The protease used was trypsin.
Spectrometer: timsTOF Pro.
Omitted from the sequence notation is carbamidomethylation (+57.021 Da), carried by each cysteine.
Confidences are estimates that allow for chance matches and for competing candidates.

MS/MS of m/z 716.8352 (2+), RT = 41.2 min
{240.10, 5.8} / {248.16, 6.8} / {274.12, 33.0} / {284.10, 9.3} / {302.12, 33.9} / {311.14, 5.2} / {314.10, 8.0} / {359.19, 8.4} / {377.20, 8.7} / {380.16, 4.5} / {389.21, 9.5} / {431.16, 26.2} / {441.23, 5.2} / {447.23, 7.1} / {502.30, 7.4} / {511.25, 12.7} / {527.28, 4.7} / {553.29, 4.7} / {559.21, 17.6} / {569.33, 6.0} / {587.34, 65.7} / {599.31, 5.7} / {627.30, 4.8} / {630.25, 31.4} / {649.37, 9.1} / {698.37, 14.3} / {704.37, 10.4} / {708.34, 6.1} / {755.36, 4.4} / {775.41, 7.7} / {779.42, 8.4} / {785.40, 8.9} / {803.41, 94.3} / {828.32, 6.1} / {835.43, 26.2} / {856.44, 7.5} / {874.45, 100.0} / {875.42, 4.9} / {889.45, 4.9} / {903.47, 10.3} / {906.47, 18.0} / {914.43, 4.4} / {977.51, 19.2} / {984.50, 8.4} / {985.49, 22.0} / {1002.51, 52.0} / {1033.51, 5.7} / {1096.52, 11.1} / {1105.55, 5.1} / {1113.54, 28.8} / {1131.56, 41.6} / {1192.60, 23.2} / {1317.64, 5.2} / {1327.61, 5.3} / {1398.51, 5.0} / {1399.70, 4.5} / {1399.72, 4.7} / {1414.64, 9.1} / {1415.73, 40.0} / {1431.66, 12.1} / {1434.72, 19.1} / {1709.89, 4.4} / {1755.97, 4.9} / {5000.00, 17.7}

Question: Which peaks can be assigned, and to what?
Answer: 874.45 y8 | 803.41 y7 | 587.34 y5 | 1002.51 y9 | 1131.56 y10 | 302.12 b2 | 274.12 a2 | 630.25 b5 | 1113.54 y10-H2O | 431.16 b3 | 985.49 y9-NH3 | 559.21 b4 | 698.37 y6-H2O | 284.10 b2-H2O | 785.40 y7-H2O | 377.20 y3 | 359.19 y3-H2O | 984.50 y9-H2O | 856.44 y8-H2O | 248.16 y2 | 828.32 b7-H2O | 569.33 y5-H2O | 1317.64 y11 | 441.23 internal PIET

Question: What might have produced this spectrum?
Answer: DWEQASEPIETK (99%)
Likely interfering peptide: QISQAAGEFLNQK (2+), giving 389.21 y3 | 502.30 y4 | 649.37 y5 | 835.43 y7 | 906.47 y8 | 977.51 y9 | 1192.60 y11